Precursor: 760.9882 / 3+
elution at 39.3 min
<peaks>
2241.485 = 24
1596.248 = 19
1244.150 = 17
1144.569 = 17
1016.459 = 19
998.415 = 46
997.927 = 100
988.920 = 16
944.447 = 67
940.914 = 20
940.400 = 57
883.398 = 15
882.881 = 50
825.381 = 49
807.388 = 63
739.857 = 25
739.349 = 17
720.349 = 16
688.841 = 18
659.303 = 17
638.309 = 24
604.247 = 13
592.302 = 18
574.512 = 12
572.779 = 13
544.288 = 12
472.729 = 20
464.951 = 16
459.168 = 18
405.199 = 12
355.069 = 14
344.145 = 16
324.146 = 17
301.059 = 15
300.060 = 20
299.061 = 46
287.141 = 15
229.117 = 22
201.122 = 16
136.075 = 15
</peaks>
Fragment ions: 201.122 [internal SL] | 229.117 [internal LD] | 287.141 [b2] | 344.145 [internal LDD] | 459.168 [internal LDDD] | 472.729 [y9 2+] | 572.779 [y11 2+] | 592.302 [y6] | 638.309 [y12 2+] | 688.841 [y13 2+] | 739.349 [y14 2+] | 739.857 [y14 2+ iso1] | 807.388 [y8] | 825.381 [y16 2+] | 882.881 [y17 2+] | 940.400 [y18 2+] | 944.447 [y9] | 988.920 [y19-H2O 2+] | 997.927 [y19 2+] | 1144.569 [y11]
Candidate peptides:
* [Acetyl]-MLDDDGDTTMSLHSQGSATTR [90%]
Mods: acetylation on the N-terminus
Elemental formula: C89H145N27O39S2
Calculated mass: 2279.9634 Da
Mass error: -9.1 ppm
From protein: C-type lectin domain family 1 member A (CLEC1A, Q8NC01)
Measured neutral mass: 2279.943 Da
Order not fixed by the main ion series: M1-L2, G6-D7, S11-L12, S14-Q15, G16-R21

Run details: The sample is from Homo sapiens. The technique used to fragment the peptides was HCD.